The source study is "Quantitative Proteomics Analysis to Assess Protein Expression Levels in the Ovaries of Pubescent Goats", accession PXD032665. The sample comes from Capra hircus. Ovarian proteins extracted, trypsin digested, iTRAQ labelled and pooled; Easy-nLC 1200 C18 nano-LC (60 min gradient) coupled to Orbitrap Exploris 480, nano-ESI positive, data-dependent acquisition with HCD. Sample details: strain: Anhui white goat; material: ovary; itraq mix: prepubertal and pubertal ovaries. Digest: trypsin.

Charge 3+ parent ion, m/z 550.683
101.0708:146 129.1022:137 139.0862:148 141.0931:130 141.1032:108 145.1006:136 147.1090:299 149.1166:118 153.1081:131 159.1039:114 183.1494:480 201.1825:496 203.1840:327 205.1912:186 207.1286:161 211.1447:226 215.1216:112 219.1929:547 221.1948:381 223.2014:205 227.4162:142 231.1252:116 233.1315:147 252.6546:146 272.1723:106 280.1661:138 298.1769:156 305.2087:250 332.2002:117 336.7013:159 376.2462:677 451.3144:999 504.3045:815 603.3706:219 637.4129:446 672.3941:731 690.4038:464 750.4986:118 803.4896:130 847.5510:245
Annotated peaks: 451.3144: y1 +K[iTRAQ8plex] | 637.4129: y3 +SV | 750.4986: y4 +L | 847.5510: y5 +P | 376.2462: b1 +[iTRAQ8plex]-A | 504.3045: b2 +Q | 603.3706: b3 +V | 690.4038: b4 +S | 803.4896: b5 +I | 672.3941: b4-H2O | 183.1494: IP-CO internal | 211.1447: IP internal | 101.0708: Imm-Q | 305.2087: cleaved tag
Proposed sequence: [iTRAQ8plex]-AQVSIPLSVK[iTRAQ8plex]
Reliability: 99%
Modified residues: an iTRAQ 8-plex tag on the N-terminus and an iTRAQ 8-plex tag on K10
Formula: C61[13C]14H132N18[15N]2O20
Calculated monoisotopic mass: 1649.0337 Da
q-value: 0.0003
Neutral mass: 1649.027 Da
Order not shown by the fragments: S8-V9